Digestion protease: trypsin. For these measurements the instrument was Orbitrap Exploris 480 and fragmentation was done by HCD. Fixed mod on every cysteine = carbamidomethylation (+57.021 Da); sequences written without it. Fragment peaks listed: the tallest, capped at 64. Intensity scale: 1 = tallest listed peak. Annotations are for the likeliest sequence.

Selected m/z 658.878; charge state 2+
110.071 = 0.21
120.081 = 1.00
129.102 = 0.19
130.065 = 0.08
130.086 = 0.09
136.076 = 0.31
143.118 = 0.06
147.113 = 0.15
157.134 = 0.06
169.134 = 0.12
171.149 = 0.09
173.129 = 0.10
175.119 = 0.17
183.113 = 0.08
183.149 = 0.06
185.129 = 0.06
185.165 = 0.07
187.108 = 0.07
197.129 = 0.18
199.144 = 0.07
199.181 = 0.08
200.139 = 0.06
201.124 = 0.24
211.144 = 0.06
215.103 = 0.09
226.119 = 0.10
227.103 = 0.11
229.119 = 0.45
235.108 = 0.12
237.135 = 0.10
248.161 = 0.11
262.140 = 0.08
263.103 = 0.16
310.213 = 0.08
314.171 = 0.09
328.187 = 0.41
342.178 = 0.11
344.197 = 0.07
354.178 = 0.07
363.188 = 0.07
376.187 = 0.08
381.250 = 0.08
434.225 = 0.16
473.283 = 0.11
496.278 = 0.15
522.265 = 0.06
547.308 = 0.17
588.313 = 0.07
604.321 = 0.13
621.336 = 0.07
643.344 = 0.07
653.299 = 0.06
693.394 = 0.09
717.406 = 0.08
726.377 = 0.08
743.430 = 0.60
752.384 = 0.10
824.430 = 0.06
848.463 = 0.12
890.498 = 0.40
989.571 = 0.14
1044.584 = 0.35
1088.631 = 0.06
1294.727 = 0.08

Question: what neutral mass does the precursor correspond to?
In daltons, 1315.741, from (m/z − 1.00728) × 2.

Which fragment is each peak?
147.113: y1
248.161: y2
363.188: y3
434.225: y4
547.308: y5
743.430: y7
890.498: y8
989.571: y9
1088.631: y10
229.119: b2
328.187: b3
129.102: y1-H2O
130.086: y1-NH3
201.124: a2
157.134: int IA-CO
169.134: int PV-CO
171.149: int VV-CO
185.129: int IA
187.108: int DV-CO
197.129: int PV
199.144: int VV
215.103: int DV
310.213: int PVI
314.171: int DVV
344.197: int VFP
381.250: int PVIA
496.278: int PVIAD
120.081: imm(F)

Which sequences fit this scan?
IDVVFPVIADTK
Assignment confidence: 99%